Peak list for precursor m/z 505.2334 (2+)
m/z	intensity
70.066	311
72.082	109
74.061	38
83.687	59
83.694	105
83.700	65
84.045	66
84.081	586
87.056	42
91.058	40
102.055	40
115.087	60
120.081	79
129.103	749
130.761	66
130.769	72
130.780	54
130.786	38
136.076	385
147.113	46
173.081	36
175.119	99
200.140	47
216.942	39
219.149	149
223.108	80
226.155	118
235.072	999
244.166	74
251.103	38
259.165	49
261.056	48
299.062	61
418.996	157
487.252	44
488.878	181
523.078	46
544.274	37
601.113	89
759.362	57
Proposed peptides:
#1 YSNTGDGAPK - confident
Chemical formula: C42H64N12O17
Precursor mass error: +1.0 ppm
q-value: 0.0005
Source protein: Myeloid leukemia factor 2 (MLF2, Q15773)
Protein's organism: Homo sapiens
Measured neutral mass: 1008.452 Da
Residues the ladder does not order: Y1-S2, N3-T4, D6-A8
Identified fragments: 147.113 [y1], 244.166 [y2], 487.252 [y5], 544.274 [y6], 759.362 [y8], 251.103 [b2], 129.103 [y1-H2O], 226.155 [y2-H2O], 223.108 [a2], 70.066 [immonium P], 74.061 [immonium T], 84.081 [immonium K-NH3], 87.056 [immonium N], 136.076 [immonium Y]

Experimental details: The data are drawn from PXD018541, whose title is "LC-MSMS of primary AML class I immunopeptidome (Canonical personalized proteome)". The biological material was derived from Homo sapiens. Sample conditions: material: leukemic blasts; clinical group: acute myeloid leukemia; extract: MHC class I peptides. Protease treatment was omitted before the peptides were measured. The peptides were measured on Q Exactive HF.